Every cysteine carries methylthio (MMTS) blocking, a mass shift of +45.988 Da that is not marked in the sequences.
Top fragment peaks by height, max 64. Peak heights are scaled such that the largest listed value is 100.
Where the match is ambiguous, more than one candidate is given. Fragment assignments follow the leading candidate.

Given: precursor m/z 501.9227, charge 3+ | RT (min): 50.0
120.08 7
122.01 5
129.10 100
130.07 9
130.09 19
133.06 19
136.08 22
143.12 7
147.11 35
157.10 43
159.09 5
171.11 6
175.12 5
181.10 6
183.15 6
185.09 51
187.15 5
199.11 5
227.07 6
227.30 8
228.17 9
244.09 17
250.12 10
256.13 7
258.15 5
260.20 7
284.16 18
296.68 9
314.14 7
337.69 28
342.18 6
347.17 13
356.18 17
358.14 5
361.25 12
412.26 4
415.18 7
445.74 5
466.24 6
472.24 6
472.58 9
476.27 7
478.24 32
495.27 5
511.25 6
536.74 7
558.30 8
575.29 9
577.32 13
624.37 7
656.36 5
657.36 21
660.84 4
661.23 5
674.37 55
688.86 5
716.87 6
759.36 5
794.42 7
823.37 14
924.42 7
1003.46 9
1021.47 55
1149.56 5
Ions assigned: 147.11 y1 | 260.20 y2 | 361.25 y3 | 476.27 y4 | 577.32 y5 | 674.37 y6 | 337.69 y6++ | 823.37 y7 | 924.42 y8 | 1021.47 y9 | 1149.56 y10 | 575.29 y10++ | 716.87 y13++ | 478.24 y13+++ | 185.09 b2 | 256.13 b3 | 129.10 y1-H2O | 130.09 y1-NH3 | 656.36 y6-H2O | 1003.46 y9-H2O | 157.10 a2 | 143.12 internal-AV-CO | 171.11 internal-AV | 181.10 internal-PT-H2O | 199.11 internal-PT | 228.17 internal-VK | 284.16 internal-P(ox)AV | 314.14 internal-PTD | 412.26 internal-P(ox)AVK | 415.18 internal-PTDT | 661.23 internal-PTCPTD
Candidates, best first: {"AP(ox)AVKPTCPTDTLK": "fairly high"}
Modifications: oxidation on P2
Molecular formula: C64H110N16O21S2
Precursor mass error: -0.7 ppm
Bonds covered: 13 of 13

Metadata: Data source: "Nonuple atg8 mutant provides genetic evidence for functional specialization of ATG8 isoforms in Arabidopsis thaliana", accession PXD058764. Species: Arabidopsis thaliana. Experimental condition: strain: Col-0; material: seedlings, 7-day-old; extract: streptavidin pull-down of biotinylated proteins, on-bead trypsin digest. The digestion used trypsin. Measured on Orbitrap Exploris 480 (HCD).